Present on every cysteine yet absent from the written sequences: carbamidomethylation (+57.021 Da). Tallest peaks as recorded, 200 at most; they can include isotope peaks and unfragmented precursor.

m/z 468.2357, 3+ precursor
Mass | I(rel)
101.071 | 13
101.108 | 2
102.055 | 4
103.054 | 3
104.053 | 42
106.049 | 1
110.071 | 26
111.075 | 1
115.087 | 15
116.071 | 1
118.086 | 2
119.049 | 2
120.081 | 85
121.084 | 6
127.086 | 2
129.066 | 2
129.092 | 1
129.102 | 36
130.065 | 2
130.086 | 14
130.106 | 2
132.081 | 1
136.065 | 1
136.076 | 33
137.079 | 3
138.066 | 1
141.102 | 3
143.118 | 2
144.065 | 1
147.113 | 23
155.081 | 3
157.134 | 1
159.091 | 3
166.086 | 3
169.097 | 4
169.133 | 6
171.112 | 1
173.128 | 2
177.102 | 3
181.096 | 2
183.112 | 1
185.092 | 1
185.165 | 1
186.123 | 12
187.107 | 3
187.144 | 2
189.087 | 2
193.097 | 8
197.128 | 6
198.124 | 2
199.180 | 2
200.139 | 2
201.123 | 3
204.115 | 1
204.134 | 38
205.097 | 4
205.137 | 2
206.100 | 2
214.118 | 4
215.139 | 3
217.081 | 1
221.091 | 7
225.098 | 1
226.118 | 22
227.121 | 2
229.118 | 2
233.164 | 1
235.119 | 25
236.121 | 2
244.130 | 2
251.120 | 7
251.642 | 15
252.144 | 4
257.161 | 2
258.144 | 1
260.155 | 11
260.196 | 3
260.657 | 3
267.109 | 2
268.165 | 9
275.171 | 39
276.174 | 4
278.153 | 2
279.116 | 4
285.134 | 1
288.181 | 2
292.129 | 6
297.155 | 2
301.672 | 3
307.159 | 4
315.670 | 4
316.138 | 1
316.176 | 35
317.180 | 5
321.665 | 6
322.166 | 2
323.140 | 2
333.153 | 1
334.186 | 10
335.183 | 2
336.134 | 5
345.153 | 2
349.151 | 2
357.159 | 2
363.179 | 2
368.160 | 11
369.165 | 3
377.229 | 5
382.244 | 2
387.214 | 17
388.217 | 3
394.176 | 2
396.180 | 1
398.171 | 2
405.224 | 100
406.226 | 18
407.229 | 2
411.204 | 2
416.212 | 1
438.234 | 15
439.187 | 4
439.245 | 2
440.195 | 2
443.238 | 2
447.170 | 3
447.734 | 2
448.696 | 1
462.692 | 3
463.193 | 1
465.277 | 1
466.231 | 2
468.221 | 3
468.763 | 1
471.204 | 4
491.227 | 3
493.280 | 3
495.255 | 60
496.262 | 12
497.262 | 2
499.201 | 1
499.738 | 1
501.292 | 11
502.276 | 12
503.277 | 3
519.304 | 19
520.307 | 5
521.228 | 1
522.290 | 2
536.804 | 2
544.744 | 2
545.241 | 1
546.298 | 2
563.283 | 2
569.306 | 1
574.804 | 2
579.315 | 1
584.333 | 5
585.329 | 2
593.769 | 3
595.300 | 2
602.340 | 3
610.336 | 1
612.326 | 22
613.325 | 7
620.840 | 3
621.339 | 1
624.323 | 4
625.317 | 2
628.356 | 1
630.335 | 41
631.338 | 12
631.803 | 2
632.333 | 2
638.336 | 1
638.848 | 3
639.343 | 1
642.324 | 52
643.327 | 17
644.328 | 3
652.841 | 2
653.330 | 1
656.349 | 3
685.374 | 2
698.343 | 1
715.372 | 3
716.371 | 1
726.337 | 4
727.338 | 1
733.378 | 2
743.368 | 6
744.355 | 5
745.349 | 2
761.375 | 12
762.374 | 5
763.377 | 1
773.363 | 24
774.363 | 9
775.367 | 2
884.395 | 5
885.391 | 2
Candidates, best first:
  HPVAPQMFGYAGK	99%
Modified residues: none; Matched intensity: 80%; Source protein: Sterol carrier protein 2 (SCP2, P22307); Location: 156-168; Taxon: Homo sapiens; Observed mass: 1401.685 Da; Peptide ends: one end was not made by the enzyme; Residues the ladder does not order: H1-P2
Interpreted peaks: y1 at 147.11 | y2 at 204.13 | y3 at 275.17 | y4 at 438.23 | y5 at 495.26 | y6 at 642.32 | y6(2+) at 321.67 | y7 at 773.36 | y9(2+) at 499.74 | b2 at 235.12 | b3 at 334.19 | b4 at 405.22 | b5 at 502.28 | b5(2+) at 251.64 | b6 at 630.34 | b6(2+) at 315.67 | b7 at 761.38 | y1-H2O at 129.10 | y1-NH3 at 130.09 | y2-H2O at 186.12 | y2-NH3 at 187.11 | y3-H2O at 257.16 | y3-NH3 at 258.14 | y8-NH3 at 884.40 | y9-NH3(2+) at 491.23 | b3-H2O at 316.18 | b4-H2O at 387.21 | b6-H2O at 612.33 | b6-NH3(2+) at 307.16 | b7-H2O at 743.37 | b7-NH3 at 744.36 | a4 at 377.23 | a6 at 602.34 | a7 at 733.38 | int(AG) at 129.07 | int(AP-CO) at 141.10 | int(VA-CO) at 143.12 | int(AP) at 169.10 | int(PV-CO) at 169.13 | int(VA) at 171.11 | int(FG-CO) at 177.10 | int(GY-CO) at 193.10 | int(PV) at 197.13 | int(PQ-CO) at 198.12 | int(FG) at 205.10 | int(GY) at 221.09 | int(PQ) at 226.12 | int(MF-CO) at 251.12 | int(PVA) at 268.17 | int(MF) at 279.12 | int(GYA) at 292.13 | int(APQ) at 297.16 | int(MFG) at 336.13 | int(GYAG) at 349.15 | int(PQM) at 357.16 | int(FGY) at 368.16 | int(PVAPQ) at 493.28 | int(MFGY) at 499.20 | imm(Q) at 101.07 | imm(K) at 101.11 | imm(M) at 104.05 | imm(H) at 110.07 | imm(F) at 120.08 | imm(Y) at 136.08 | imm(H) M+1 at 111.08 | imm(F) M+1 at 121.08 | y1-H2O M+1 at 130.11 | imm(Y) M+1 at 137.08 | y2 M+1 at 205.14 | int(PQ) M+1 at 227.12 | b2 M+1 at 236.12 | b5(2+) M+1 at 252.14 | y3 M+1 at 276.17 | b3-H2O M+1 at 317.18 | y6(2+) M+1 at 322.17 | int(FGY) M+1 at 369.17 | b4-H2O M+1 at 388.22 | b4 M+1 at 406.23 | b4 M+2 at 407.23 | y5 M+1 at 496.26 | y5 M+2 at 497.26 | b5 M+1 at 503.28 | b6-H2O M+1 at 613.33 | b6 M+1 at 631.34 | y6 M+1 at 643.33 | y6 M+2 at 644.33 | b7 M+1 at 762.37 | b7 M+2 at 763.38 | y7 M+1 at 774.36 | y7 M+2 at 775.37 | y8-NH3 M+1 at 885.39

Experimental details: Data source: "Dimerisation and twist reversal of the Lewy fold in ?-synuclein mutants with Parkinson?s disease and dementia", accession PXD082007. The sample was prepared from Homo sapiens. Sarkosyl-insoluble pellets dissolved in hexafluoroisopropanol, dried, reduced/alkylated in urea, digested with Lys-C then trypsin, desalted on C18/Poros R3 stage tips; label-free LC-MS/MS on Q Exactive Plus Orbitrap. Sample conditions: material: brain; extract: sarkosyl-insoluble fraction; method: label-free LC-MS/MS, Q Exactive Plus. Digested with trypsin. Fragment ions were generated by HCD.